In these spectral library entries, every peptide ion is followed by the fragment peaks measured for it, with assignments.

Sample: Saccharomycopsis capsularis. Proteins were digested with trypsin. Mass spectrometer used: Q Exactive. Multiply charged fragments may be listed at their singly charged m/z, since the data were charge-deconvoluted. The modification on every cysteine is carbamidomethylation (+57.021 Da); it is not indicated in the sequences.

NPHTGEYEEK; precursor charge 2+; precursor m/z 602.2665
102.055 | 16 [immonium E]
110.071 | 100 [immonium H]
125.029 | 2
129.102 | 47 [y1-H2O]
130.086 | 30 [y1-NH3]
132.432 | 2
136.076 | 12 [immonium Y]
138.066 | 3
147.112 | 39 [y1]
156.077 | 4
166.061 | 6
166.097 | 4
184.108 | 6 [a2]
195.074 | 19 [b2-NH3]
212.102 | 4 [b2]
217.106 | 4
235.119 | 17 [int(PH)]
239.113 | 25 [int(HT)]
240.134 | 11
244.092 | 4
244.165 | 3
245.105 | 3
258.144 | 42 [y2-H2O]
271.118 | 5
276.154 | 20 [y2]
293.112 | 8 [int(EY)]
305.230 | 2
314.124 | 9
315.108 | 15
331.150 | 17 [b3-H2O]
332.135 | 2 [b3-NH3]
349.162 | 2 [b3]
387.187 | 6 [y3-H2O]
405.197 | 2 [y3]
407.162 | 3
425.179 | 5 [int(HTGE)]
442.027 | 3
474.203 | 3
536.237 | 6 [y9-H2O 2+]
564.231 | 4
568.259 | 15 [y4]
570.227 | 5
584.747 | 3
588.236 | 6
684.274 | 2
699.266 | 13
700.288 | 3
717.277 | 13
754.320 | 16 [y6]
800.320 | 2
828.308 | 4
837.359 | 3 [y7-H2O]
846.315 | 6
855.367 | 44 [y7]
865.340 | 6
866.359 | 3
901.109 | 3
910.382 | 2
974.417 | 77 [y8-H2O]
992.426 | 76 [y8]
1089.479 | 12 [y9]
1185.506 | 11
Match confidence: secure, 99%

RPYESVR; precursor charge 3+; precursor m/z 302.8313
102.055 | 23 [immonium E]
107.049 | 2
110.071 | 2
112.087 | 12 [immonium R-NH3]
113.071 | 1
113.587 | 11
114.090 | 2
115.086 | 4
116.070 | 33
119.049 | 10
120.080 | 3
124.087 | 2
125.070 | 2
129.102 | 3
130.049 | 7
130.086 | 1
130.097 | 2
136.075 | 100 [immonium Y]
140.081 | 2
141.102 | 2
141.113 | 1
142.097 | 3
143.081 | 2
147.043 | 4
151.123 | 3
157.108 | 5 [y1-H2O]
158.092 | 13 [y1-NH3]
159.112 | 37 [int(SV-CO)]
166.133 | 1
167.117 | 3
171.076 | 4
173.128 | 9
175.118 | 47 [y1]
187.107 | 12 [int(SV)]
193.144 | 3
194.128 | 9
195.112 | 39
202.086 | 2
212.138 | 1
237.133 | 7 [b2-NH3]
252.135 | 2
254.160 | 79 [b2]
257.159 | 4 [y2-NH3]
265.117 | 5
274.186 | 11 [y2]
292.138 | 4
296.170 | 2
312.168 | 1
314.185 | 1
322.150 | 2
340.163 | 2
344.192 | 1 [y3-NH3]
358.171 | 3 [b6-NH3 2+]
361.218 | 50 [y3]
371.216 | 6
389.228 | 11 [a3]
399.212 | 10 [b3-H2O]
403.229 | 6
417.222 | 27 [b3]
454.238 | 3
472.249 | 17 [y4-H2O]
490.260 | 14 [y4]
518.268 | 1 [a4]
546.264 | 1 [b4]
Match confidence: probable, 95%

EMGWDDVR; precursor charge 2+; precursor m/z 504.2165
101.070 | 1
102.055 | 4 [a1]
104.053 | 4 [immonium M]
116.070 | 2
120.080 | 17
122.060 | 4
130.065 | 5
132.080 | 13
132.089 | 1
137.181 | 1
157.108 | 1 [y1-H2O]
158.091 | 3 [y1-NH3]
159.091 | 34 [immonium W]
164.040 | 2
164.106 | 1
167.081 | 39
170.059 | 2
171.112 | 2
175.118 | 18 [y1]
185.091 | 31
187.086 | 4
188.069 | 2
191.117 | 11
195.075 | 4
198.101 | 4
205.078 | 6
205.096 | 3
215.083 | 4
216.112 | 21
217.063 | 3
219.112 | 5
233.095 | 18 [a2]
239.150 | 2
243.078 | 12 [b2-H2O]
244.107 | 14 [y4-NH3 2+]
257.159 | 4 [y2-NH3]
266.999 | 3
268.998 | 2
274.186 | 100 [y2]
330.126 | 2 [int(DDV)]
332.192 | 1
337.148 | 6 [y5-NH3 2+]
346.208 | 2
389.212 | 10 [y3]
400.113 | 2
458.181 | 9
474.160 | 2 [int(GWDD)]
476.217 | 1
486.234 | 2
518.787 | 2
549.918 | 1
675.337 | 2
690.313 | 5 [y5]
747.338 | 34 [y6]
788.402 | 2
Match confidence: secure, 98%